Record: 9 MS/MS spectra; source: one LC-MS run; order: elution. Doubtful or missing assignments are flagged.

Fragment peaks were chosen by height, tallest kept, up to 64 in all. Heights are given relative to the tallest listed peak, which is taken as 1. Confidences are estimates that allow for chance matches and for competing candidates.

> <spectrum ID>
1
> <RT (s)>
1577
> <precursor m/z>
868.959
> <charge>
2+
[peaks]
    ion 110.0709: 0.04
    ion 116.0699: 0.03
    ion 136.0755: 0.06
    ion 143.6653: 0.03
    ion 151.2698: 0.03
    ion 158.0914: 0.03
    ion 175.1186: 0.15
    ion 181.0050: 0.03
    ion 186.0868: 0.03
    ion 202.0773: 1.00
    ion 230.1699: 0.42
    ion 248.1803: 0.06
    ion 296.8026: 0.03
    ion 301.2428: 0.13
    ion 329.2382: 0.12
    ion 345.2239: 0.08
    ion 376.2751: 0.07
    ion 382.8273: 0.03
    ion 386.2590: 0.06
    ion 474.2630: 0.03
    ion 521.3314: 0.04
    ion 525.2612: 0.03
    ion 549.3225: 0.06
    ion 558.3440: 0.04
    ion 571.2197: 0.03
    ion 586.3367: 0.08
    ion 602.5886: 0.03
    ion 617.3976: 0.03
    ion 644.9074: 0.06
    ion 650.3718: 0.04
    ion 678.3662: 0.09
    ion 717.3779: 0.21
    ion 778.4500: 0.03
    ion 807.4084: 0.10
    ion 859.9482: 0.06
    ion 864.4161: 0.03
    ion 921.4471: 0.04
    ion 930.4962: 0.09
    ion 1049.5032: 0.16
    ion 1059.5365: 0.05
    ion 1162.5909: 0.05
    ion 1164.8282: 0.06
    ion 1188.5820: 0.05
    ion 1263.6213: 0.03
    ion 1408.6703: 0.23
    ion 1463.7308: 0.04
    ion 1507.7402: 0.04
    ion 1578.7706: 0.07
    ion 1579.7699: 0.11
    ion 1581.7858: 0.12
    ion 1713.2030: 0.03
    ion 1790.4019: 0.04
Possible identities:
* [+229.1629]-VGYEEGGQLTEAVR (strong, 90%)
Monoisotopic mass: 1735.8944 Da; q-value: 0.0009; Specificity: one end was not made by the enzyme; Order not fixed by the main ion series: none
Matched peaks: 230.1699 -> cleaved tag; 1408.6703 -> y13; 1049.5032 -> b8; 175.1186 -> y1; 301.2428 -> a1; 329.2382 -> b1; 807.4084 -> b5; 930.4962 -> y9; 678.3662 -> b4; 345.2239 -> y3; 136.0755 -> Y immonium; 859.9482 -> precursor-H2O++; 549.3225 -> b3; 386.2590 -> b2; 1162.5909 -> b9; 1188.5820 -> y11; 1059.5365 -> y10; 650.3718 -> a4; 1463.7308 -> b12; 921.4471 -> b7; 521.3314 -> a3; 474.2630 -> y4; 1263.6213 -> b10; 864.4161 -> b6; 158.0914 -> y1-NH3

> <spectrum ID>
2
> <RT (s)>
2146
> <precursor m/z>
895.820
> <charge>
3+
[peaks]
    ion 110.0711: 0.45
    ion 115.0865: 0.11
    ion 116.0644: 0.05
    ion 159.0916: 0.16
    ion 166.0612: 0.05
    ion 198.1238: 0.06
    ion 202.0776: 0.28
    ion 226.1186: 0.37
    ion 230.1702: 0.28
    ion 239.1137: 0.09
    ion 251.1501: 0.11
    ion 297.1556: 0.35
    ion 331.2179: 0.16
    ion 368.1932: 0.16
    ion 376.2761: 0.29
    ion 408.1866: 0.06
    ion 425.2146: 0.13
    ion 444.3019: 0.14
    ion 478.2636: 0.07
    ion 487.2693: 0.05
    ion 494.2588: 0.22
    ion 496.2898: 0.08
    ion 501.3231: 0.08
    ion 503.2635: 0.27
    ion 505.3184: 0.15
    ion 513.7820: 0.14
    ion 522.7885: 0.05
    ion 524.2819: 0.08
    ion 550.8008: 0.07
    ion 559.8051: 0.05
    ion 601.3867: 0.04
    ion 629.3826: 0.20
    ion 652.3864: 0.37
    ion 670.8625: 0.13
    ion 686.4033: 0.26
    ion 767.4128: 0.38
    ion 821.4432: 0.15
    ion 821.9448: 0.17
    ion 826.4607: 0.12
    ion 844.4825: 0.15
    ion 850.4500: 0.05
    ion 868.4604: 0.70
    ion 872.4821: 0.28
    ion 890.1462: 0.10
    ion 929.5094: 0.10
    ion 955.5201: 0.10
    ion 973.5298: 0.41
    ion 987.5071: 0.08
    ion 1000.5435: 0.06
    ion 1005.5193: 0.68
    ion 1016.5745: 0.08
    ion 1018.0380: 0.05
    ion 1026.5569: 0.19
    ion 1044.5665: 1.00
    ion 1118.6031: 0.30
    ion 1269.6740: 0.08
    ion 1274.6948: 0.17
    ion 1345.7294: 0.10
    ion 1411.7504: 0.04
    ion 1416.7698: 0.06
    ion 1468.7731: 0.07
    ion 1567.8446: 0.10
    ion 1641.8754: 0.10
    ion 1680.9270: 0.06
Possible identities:
* [+229.1629]-TIGQGWTAPQAAGVIHTDFEK[+229.1629] (very strong, 99%)
Monoisotopic mass: 2684.4328 Da; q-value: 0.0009; Specificity: one end was not made by the enzyme; Order not fixed by the main ion series: P9-Q10
Matched peaks: 1044.5665 -> b8; 868.4604 -> y5; 1005.5193 -> y6; 110.0711 -> H immonium; 973.5298 -> b7; 767.4128 -> y4; 226.1186 -> int. PQ; 652.3864 -> y3; 297.1556 -> int. APQ; 1118.6031 -> y7; 376.2761 -> y1; 872.4821 -> b6; 230.1702 -> cleaved tag; 503.2635 -> y6++; 686.4033 -> b5; 494.2588 -> y6-H2O++; 629.3826 -> b4; 1026.5569 -> b8-H2O; 821.9448 -> y13++ M+1; 1274.6948 -> y9; 159.0916 -> W immonium; 331.2179 -> b1; 368.1932 -> int. APQA; 821.4432 -> y13++; 505.3184 -> y2; 844.4825 -> a6; 444.3019 -> b2; 425.2146 -> int. PQAAG; 251.1501 -> int. IH; 955.5201 -> b7-H2O; 1345.7294 -> y10; 1567.8446 -> b14; 1641.8754 -> y13; 890.1462 -> precursor-NH3+++; 239.1137 -> int. HT; 987.5071 -> y6-H2O; 501.3231 -> b3; 524.2819 -> int. PQAAGV; 1269.6740 -> b10; 1016.5745 -> a8; 1468.7731 -> b13; 550.8008 -> y7-H2O++; 198.1238 -> int. PQ-CO; 1416.7698 -> y11; 1680.9270 -> b15; 850.4500 -> y5-H2O; 559.8051 -> y7++; 601.3867 -> a4; 1411.7504 -> b12

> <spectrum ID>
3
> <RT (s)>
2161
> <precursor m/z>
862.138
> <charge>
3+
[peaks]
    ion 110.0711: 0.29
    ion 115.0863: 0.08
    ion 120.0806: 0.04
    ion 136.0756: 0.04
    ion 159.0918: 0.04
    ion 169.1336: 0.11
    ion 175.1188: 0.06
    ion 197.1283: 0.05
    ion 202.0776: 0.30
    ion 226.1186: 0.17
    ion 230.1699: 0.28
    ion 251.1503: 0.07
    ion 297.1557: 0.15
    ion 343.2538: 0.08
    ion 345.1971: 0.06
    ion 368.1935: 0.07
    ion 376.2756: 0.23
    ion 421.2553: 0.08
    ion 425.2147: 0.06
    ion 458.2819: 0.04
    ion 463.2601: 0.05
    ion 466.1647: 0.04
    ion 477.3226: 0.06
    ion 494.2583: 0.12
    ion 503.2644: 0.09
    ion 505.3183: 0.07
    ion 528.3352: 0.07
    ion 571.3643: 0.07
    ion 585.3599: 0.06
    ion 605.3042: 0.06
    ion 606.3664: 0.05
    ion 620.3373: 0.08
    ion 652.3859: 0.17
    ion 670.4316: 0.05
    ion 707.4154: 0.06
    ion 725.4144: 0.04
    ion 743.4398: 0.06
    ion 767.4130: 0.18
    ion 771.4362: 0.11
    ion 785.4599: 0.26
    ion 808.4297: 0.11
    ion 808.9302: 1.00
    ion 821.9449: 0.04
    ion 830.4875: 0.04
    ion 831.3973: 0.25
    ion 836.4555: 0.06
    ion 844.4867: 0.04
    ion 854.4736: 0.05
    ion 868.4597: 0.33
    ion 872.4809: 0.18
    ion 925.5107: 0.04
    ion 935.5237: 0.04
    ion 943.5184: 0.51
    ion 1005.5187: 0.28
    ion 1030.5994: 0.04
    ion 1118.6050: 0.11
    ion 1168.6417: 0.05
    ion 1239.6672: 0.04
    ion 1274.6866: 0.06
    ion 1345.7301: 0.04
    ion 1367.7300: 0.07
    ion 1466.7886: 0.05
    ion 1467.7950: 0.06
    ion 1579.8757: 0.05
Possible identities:
* [+229.1629]-IGQGWTAPQAAGVIHTDFEK[+229.1629] (very strong, 99%)
Monoisotopic mass: 2583.3851 Da; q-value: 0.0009; Specificity: one end was not made by the enzyme; Order not fixed by the main ion series: G2-Q3, P8-A10
Matched peaks: 943.5184 -> b7; 868.4597 -> y5; 110.0711 -> H immonium; 1005.5187 -> y6; 230.1699 -> cleaved tag; 376.2756 -> y1; 767.4130 -> y4; 872.4809 -> b6; 226.1186 -> int. PQ; 652.3859 -> y3; 297.1557 -> int. APQ; 494.2583 -> y6-H2O++; 1118.6050 -> y7; 771.4362 -> b5; 503.2644 -> y6++; 343.2538 -> b1; 368.1935 -> int. APQA; 1367.7300 -> b12; 251.1503 -> int. IH; 505.3183 -> y2; 528.3352 -> b3; 1274.6866 -> y9; 425.2147 -> int. PQAAG; 1467.7950 -> b13 M+1; 743.4398 -> a5; 585.3599 -> b4; 854.4736 -> b6-H2O; 1466.7886 -> b13; 1579.8757 -> b14; 1239.6672 -> b10; 925.5107 -> b7-H2O; 844.4867 -> a6; 159.0918 -> W immonium; 1345.7301 -> y10; 120.0806 -> F immonium

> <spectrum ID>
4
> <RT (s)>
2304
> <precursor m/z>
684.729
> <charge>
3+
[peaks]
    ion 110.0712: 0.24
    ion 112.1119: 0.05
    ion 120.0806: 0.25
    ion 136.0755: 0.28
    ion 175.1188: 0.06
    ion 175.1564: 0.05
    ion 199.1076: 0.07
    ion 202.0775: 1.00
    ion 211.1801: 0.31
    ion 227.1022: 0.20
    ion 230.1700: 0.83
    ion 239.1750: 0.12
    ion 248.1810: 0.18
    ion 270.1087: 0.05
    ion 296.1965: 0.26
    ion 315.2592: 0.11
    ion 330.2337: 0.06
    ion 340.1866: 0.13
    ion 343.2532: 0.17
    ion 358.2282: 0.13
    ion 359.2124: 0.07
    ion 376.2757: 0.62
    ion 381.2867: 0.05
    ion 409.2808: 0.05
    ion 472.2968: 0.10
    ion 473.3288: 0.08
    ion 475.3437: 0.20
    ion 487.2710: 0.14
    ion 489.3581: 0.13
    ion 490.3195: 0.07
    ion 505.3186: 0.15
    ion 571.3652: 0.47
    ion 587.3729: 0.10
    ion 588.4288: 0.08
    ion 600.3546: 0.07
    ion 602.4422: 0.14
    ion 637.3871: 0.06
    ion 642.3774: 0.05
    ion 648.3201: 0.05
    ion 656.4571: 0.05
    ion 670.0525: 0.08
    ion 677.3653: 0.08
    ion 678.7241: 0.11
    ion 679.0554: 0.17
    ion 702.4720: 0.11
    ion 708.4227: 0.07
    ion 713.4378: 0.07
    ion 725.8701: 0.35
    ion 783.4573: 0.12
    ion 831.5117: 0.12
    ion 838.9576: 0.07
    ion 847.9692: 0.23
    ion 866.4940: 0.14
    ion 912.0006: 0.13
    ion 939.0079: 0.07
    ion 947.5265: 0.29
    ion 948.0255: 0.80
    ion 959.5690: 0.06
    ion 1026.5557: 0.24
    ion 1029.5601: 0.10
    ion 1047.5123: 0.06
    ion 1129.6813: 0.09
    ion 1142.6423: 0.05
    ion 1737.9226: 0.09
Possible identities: no confident match

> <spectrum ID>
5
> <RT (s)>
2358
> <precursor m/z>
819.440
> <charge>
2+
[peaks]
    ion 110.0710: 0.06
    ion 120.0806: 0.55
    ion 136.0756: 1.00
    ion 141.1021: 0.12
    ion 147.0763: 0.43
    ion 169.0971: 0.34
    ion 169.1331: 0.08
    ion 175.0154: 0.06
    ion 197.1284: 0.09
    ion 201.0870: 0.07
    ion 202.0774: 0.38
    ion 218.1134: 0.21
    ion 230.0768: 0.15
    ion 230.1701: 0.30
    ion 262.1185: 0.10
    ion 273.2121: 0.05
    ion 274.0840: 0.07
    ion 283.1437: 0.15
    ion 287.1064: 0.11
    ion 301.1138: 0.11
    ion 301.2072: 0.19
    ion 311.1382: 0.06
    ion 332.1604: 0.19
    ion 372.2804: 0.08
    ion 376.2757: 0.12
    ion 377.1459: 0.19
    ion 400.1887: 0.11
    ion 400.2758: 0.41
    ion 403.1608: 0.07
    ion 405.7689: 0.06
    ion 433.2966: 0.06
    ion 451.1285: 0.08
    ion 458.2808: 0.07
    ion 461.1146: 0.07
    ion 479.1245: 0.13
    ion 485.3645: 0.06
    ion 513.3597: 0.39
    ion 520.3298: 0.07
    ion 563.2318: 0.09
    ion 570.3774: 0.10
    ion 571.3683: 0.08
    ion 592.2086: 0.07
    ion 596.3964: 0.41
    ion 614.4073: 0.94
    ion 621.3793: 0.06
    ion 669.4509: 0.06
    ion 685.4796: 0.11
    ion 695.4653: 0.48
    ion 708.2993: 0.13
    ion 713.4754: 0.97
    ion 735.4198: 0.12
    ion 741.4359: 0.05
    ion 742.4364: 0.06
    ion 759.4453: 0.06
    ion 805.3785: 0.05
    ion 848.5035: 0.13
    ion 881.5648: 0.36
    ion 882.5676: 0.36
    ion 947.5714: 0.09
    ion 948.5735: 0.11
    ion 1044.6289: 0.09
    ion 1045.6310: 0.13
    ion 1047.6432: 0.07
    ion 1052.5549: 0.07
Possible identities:
* [+229.1629]-AVITVPAYFNDAQ (very strong, 99%)
Monoisotopic mass: 1636.8664 Da; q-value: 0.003; Specificity: one end was not made by the enzyme; Order not fixed by the main ion series: P6-A7, F9-D11
Matched peaks: 136.0756 -> Y immonium; 713.4754 -> b5; 614.4073 -> b4; 120.0806 -> F immonium; 695.4653 -> b5-H2O; 147.0763 -> y1; 400.2758 -> b2; 596.3964 -> b4-H2O; 513.3597 -> b3; 882.5676 -> b7 M+1; 881.5648 -> b7; 169.0971 -> int. PA; 230.1701 -> cleaved tag; 218.1134 -> y2; 332.1604 -> int. PAY; 377.1459 -> int. FND; 301.2072 -> b1; 230.0768 -> int. ND; 283.1437 -> int. YF-CO; 708.2993 -> int. PAYFND; 141.1021 -> int. PA-CO; 685.4796 -> a5; 301.1138 -> int. NDA; 262.1185 -> int. FN; 197.1284 -> int. VP; 1044.6289 -> b8; 169.1331 -> int. VP-CO; 372.2804 -> a2; 201.0870 -> y2-NH3; 311.1382 -> int. YF; 485.3645 -> a3; 273.2121 -> a1

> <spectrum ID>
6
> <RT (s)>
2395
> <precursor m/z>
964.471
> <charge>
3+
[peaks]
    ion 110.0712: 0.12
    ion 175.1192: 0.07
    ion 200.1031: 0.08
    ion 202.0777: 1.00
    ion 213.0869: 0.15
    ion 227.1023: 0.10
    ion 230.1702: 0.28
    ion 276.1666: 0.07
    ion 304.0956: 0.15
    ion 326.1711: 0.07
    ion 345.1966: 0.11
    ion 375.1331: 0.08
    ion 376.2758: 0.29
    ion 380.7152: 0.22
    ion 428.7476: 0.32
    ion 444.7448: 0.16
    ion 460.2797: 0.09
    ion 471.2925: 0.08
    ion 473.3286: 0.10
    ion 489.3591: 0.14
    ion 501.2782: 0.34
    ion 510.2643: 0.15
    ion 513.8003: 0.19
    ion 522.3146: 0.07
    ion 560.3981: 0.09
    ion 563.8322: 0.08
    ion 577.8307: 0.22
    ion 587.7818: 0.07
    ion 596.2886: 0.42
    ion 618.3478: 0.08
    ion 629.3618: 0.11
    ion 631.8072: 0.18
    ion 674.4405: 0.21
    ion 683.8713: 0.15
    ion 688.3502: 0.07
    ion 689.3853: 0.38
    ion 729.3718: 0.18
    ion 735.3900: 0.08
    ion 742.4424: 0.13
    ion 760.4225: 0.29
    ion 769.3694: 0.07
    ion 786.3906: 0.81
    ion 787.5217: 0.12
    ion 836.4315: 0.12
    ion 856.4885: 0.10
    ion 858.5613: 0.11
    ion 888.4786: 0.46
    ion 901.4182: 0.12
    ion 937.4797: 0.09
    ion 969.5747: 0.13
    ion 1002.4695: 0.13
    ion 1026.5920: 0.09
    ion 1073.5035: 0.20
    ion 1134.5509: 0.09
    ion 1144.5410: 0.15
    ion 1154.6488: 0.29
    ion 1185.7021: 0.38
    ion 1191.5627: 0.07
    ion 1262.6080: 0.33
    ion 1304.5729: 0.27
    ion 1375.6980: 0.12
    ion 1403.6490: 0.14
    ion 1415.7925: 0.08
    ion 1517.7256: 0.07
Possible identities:
* [+229.1629]-MVTGAAQMDGAILVC[+57.0215]AATDGPMPQTR (very strong, 99%)
Monoisotopic mass: 2890.4012 Da; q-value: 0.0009; Specificity: one end was not made by the enzyme; Order not fixed by the main ion series: M1-V2, T3-G4, M8-D9, P21-M22, P23-Q24
Matched peaks: 786.3906 -> y7; 888.4786 -> b7; 689.3853 -> b5; 501.2782 -> y4; 1262.6080 -> b11; 760.4225 -> b6; 230.1702 -> cleaved tag; 1304.5729 -> y12; 1073.5035 -> y10; 729.3718 -> y6; 304.0956 -> int. MDG; 1144.5410 -> y11; 1403.6490 -> y13; 1002.4695 -> y9; 1375.6980 -> b12; 901.4182 -> y8; 460.2797 -> b2; 1134.5509 -> b9; 375.1331 -> int. QMD; 200.1031 -> int. GAA; 618.3478 -> b4; 175.1192 -> y1; 769.3694 -> y7-NH3; 276.1666 -> y2; 1191.5627 -> b10

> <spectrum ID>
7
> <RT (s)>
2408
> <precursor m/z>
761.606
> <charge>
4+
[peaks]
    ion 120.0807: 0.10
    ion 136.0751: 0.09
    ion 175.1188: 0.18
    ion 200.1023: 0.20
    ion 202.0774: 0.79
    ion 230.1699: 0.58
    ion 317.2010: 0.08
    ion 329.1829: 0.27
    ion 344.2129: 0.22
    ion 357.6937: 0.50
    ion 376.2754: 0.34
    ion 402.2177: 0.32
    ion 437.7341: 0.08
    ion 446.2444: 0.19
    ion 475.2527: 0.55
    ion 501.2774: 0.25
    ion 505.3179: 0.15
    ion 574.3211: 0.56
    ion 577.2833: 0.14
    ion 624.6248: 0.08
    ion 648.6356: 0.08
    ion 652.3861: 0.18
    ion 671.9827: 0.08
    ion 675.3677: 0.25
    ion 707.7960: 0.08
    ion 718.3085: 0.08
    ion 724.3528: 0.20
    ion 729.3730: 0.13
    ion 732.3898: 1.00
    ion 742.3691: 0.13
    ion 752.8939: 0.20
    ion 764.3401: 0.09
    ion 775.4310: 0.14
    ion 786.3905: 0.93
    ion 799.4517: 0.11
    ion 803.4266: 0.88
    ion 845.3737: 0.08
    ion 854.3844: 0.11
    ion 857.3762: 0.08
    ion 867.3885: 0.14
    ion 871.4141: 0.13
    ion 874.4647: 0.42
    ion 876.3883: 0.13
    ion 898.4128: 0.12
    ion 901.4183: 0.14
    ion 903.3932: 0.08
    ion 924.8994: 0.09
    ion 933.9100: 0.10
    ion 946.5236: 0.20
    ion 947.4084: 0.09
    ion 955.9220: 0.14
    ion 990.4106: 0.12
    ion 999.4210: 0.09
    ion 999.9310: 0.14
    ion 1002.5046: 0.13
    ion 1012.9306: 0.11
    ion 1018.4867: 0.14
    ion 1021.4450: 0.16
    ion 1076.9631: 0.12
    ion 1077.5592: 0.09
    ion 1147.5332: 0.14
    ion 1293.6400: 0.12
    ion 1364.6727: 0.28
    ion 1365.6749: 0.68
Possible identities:
* [+229.1629]-NMVTGAAQMDGAILVC[+57.0215]AATDGPMPQTR + a calcium ion in place of two protons (+37.947 Da) (site open) (strong, 90%)
Matched peaks: 732.3898 -> b5; 786.3905 -> y7; 803.4266 -> b6; 230.1699 -> cleaved tag; 574.3211 -> b3; 475.2527 -> b2; 874.4647 -> b7; 329.1829 -> int. VTGA; 501.2774 -> y4; 675.3677 -> b4; 344.2129 -> b1; 200.1023 -> int. AQ; 175.1188 -> y1; 1021.4450 -> y19++; 775.4310 -> a6; 901.4183 -> y8; 955.9220 -> y18++; 729.3730 -> y6; 1076.9631 -> y20-NH3++; 1012.9306 -> y19-NH3++; 947.4084 -> y18-NH3++

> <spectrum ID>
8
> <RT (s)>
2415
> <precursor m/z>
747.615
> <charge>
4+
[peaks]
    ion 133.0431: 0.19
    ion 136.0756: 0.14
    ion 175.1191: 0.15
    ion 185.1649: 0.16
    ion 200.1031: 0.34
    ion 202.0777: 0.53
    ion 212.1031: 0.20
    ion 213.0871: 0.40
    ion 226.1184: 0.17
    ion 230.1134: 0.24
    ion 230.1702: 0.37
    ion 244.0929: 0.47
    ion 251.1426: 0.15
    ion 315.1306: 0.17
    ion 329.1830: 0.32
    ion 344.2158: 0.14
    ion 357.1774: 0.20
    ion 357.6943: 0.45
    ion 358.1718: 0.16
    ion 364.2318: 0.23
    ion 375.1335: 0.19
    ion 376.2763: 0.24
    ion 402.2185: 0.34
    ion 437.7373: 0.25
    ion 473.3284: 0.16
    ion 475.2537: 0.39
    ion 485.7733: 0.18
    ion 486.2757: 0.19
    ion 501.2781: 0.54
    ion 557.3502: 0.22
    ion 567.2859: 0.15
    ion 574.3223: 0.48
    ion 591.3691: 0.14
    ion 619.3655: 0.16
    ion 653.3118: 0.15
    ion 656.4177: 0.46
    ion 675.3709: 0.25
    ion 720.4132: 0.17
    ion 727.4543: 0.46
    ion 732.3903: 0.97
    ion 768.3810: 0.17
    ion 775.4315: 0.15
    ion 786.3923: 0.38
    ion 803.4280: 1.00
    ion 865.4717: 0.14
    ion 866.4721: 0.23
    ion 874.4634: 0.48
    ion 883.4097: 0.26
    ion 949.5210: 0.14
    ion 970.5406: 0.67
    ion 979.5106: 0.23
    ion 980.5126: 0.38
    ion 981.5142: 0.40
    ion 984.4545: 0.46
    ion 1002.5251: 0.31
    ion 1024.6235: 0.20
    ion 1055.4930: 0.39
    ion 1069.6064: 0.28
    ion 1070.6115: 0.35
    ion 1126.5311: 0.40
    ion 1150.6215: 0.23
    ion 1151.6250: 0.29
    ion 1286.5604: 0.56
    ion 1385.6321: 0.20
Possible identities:
* [+229.1629]-NMVTGAAQMDGAILVC[+57.0215]AATD[-18.0106]GPMPQTR (moderate, 70%)
* [+229.1629]-NMVTGAAQMDGAILVC[+57.0215]AAT[-18.0106]DGPMPQTR (very weak, 15%)
Matched peaks, taking the likeliest candidate: 803.4280 -> b6; 732.3903 -> b5; 1286.5604 -> y12; 501.2781 -> y4; 874.4634 -> b7; 574.3223 -> b3; 244.0929 -> int. DGA; 984.4545 -> y9; 1126.5311 -> y11; 1055.4930 -> y10; 475.2537 -> b2; 786.3923 -> y7; 230.1702 -> cleaved tag; 200.1031 -> int. GAA; 329.1830 -> int. VTGA; 1002.5251 -> b8; 883.4097 -> y8; 675.3709 -> b4; 230.1134 -> int. TGA; 1385.6321 -> y13; 357.1774 -> int. DGAI; 212.1031 -> int. TGA-H2O; 486.2757 -> int. ILVC[+57.0215]; 133.0431 -> C(cam) immonium; 375.1335 -> int. QMD; 768.3810 -> y7-H2O; 775.4315 -> a6; 175.1191 -> y1; 251.1426 -> y4++; 344.2158 -> b1

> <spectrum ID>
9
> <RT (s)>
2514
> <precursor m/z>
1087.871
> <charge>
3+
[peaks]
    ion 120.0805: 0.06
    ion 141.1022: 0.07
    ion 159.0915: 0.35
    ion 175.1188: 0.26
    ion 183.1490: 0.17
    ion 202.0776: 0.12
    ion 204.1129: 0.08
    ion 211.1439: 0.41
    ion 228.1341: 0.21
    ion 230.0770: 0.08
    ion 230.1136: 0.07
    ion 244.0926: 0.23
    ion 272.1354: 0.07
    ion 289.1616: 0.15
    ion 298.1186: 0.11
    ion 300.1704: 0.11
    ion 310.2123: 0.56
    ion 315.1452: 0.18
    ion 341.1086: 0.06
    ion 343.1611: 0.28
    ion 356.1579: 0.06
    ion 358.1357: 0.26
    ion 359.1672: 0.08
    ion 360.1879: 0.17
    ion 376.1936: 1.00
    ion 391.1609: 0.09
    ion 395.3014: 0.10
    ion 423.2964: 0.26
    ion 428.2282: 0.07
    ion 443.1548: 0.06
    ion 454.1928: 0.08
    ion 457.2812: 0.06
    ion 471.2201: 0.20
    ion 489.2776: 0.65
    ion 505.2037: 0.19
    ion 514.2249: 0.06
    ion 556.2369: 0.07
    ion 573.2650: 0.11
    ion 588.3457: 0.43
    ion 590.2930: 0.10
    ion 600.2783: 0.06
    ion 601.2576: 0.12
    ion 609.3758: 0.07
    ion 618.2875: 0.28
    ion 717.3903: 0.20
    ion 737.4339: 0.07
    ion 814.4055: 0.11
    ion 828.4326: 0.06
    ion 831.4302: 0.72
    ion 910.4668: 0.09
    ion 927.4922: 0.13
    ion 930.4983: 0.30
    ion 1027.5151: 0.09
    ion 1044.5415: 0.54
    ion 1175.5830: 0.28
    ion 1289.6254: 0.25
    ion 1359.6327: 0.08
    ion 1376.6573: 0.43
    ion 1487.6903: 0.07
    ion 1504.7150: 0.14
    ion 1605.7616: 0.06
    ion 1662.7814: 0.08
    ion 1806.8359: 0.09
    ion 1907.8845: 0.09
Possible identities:
* LNDQFPLVIWQTGSGTQSNMNVNEVISNR (very strong, 99%)
Monoisotopic mass: 3260.5884 Da; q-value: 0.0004; Order not fixed by the main ion series: L1-N2, P6-V8, I9-Q11, G13-S14
Matched peaks: 376.1936 -> y3; 831.4302 -> y7; 489.2776 -> y4; 310.2123 -> int. PLV; 1044.5415 -> y9; 588.3457 -> y5; 1376.6573 -> y12; 211.1439 -> int. PL; 159.0915 -> W immonium; 930.4983 -> y8; 1175.5830 -> y10; 343.1611 -> b3; 618.2875 -> b5; 175.1188 -> y1; 358.1357 -> int. NDQ; 423.2964 -> int. PLVI; 1289.6254 -> y11; 244.0926 -> int. DQ; 228.1341 -> b2; 717.3903 -> y6; 471.2201 -> b4; 505.2037 -> int. NDQF; 315.1452 -> int. WQ; 183.1490 -> int. PL-CO; 289.1616 -> y2; 1504.7150 -> y13; 927.4922 -> b8; 601.2576 -> b5-NH3; 300.1704 -> int. IW; 814.4055 -> y7-NH3; 590.2930 -> a5; 910.4668 -> b8-NH3; 391.1609 -> int. DQF; 1907.8845 -> y18; 1027.5151 -> y9-NH3; 1806.8359 -> y17; 1662.7814 -> y15; 230.0770 -> int. ND; 359.1672 -> y3-NH3; 1359.6327 -> y12-NH3; 454.1928 -> b4-NH3; 1487.6903 -> y13-NH3; 609.3758 -> int. PLVIW; 230.1136 -> int. QT; 737.4339 -> int. PLVIWQ; 272.1354 -> y2-NH3; 428.2282 -> int. IWQ; 1605.7616 -> y14; 600.2783 -> b5-H2O; 120.0805 -> F immonium; 457.2812 -> int. FPLV

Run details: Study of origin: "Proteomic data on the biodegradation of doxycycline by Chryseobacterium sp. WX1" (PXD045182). This one is from Chryseobacterium sp. P567. Sample details: strain: WX1; material: cells; time: 24 h; medium: doxycycline degradation medium. Protease used: trypsin. The instrument in this experiment was Orbitrap Exploris 480; ions were fragmented by HCD.